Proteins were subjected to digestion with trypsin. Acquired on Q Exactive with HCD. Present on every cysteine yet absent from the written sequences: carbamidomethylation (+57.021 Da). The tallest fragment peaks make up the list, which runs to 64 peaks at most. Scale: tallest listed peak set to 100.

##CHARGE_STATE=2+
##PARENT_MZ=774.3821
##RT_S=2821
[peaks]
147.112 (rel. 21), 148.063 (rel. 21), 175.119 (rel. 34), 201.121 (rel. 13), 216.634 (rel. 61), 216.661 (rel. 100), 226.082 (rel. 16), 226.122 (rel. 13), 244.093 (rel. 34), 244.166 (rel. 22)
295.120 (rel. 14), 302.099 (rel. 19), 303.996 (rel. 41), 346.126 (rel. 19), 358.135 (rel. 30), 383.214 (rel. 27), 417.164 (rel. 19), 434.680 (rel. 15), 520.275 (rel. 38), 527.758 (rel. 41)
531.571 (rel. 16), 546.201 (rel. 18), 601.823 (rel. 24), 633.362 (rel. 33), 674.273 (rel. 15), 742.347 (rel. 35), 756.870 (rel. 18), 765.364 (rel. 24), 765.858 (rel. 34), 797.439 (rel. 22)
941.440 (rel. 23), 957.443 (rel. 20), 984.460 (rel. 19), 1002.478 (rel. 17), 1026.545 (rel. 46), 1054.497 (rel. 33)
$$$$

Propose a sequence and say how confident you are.
[Acetyl]-STDAEQQLLHHAR (0.99)

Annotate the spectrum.
y1 (175.119), b3 (346.126), y3 (383.214), b4 (417.164), y4 (520.275), b5 (546.201), y10++ (601.823), y5 (633.362), b6 (674.273), precursor-H2O++ (765.364), precursor-NH3++ (765.858)